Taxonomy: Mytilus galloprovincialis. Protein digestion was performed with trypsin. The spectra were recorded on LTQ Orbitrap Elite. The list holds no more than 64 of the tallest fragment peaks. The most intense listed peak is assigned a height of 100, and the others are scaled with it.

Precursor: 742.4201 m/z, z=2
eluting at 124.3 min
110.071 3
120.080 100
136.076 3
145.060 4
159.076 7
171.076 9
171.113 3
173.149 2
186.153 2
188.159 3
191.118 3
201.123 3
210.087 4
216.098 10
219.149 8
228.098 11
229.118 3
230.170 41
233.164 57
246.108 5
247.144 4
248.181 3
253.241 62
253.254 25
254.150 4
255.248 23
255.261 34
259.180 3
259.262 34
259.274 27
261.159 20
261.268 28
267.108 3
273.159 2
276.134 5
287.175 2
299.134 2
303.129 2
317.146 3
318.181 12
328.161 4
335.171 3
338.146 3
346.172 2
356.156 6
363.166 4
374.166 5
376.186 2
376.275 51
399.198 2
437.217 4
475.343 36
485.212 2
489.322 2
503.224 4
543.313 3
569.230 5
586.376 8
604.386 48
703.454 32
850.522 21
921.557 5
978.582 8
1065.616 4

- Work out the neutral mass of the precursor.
  1482.826 Da, where the mass equals 2 times (m/z − 1.00728).

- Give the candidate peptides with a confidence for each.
  FLGTSGAFVEVK[TMT6plex] (confidence 0.99)

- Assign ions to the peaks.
  imm(F) at 120.08; int(SG) at 145.06; int(GT) at 159.08; int(LG) at 171.11; int(VE-CO) at 201.12; int(SGA) at 216.10; int(FV-CO) at 219.15; int(GTS-H2O) at 228.10; int(VE) at 229.12; tag ion at 230.17; a2 at 233.16; int(GTS) at 246.11; int(FV) at 247.14; b2 at 261.16; int(GAF) at 276.13; int(GTSG) at 303.13; int(TSGA) at 317.15; b3 at 318.18; int(SGAF) at 363.17; int(FVE) at 376.19; y1 at 376.28; y2 at 475.34; y3-H2O at 586.38; y3 at 604.39; y4 at 703.45; y5 at 850.52; y6 at 921.56; y7 at 978.58; y8 at 1065.62

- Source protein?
  Dolichyl-diphosphooligosaccharide--protein glycosyltransferase subunit 2 (MGAL_10B046486, A0A8B6DX16), residues 358 to 369.

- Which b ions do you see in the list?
  b2 and b3.